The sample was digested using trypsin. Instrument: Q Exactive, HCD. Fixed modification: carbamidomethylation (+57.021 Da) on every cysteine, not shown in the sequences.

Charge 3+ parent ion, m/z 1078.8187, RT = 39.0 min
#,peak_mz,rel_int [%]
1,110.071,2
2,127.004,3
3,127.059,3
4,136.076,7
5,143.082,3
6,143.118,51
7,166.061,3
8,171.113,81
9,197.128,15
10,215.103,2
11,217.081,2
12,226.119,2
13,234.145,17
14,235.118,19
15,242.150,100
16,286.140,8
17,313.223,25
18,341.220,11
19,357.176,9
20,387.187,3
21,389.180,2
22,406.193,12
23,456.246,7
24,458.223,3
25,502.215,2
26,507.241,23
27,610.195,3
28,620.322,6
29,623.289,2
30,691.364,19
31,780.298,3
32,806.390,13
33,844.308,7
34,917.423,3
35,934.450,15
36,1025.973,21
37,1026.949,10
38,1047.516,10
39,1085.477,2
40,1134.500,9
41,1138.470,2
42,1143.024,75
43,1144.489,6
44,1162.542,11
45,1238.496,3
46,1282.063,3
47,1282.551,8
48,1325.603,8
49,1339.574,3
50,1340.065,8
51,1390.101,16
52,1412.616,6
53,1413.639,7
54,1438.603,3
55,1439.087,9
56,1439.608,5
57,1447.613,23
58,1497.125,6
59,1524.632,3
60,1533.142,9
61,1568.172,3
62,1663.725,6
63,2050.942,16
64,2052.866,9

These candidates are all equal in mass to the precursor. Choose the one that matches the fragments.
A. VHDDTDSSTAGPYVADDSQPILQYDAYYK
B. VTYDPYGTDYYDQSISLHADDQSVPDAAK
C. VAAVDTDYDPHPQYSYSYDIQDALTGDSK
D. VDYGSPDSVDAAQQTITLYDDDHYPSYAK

Candidate C. Totals of matched b and y ions: 2 for A, 1 for B, 23 for C and 2 for D.

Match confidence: 99%
Fragment matches: 110.071: immonium H, 136.076: immonium Y, 143.082: int AA, 143.118: a2, 171.113: b2, 215.103: int VD, 217.081: int DT, 226.119: int PQ, 234.145: y2, 235.118: int PH, 242.150: b3, 286.140: int AVD, 313.223: a4, 341.220: b4, 357.176: int DIQ, 387.187: int AVDT, 389.180: int PQY, 406.193: y4, 456.246: b5, 507.241: y5, 620.322: y6, 691.364: y7, 806.390: y8, 917.423: y9-NH3, 934.450: y9, 1025.973: y18^2, 1047.516: y10, 1085.477: y19-H2O^2, 1134.500: y20-NH3^2, 1143.024: y20^2, 1162.542: y11, 1282.063: y22^2, 1325.603: y12, 1339.574: y23^2, 1340.065: y23^2 isotope, 1390.101: y24^2, 1438.603: y25-H2O^2, 1439.087: y25-NH3^2, 1447.613: y25^2, 1497.125: y26^2, 1568.172: y28^2, 2050.942: y18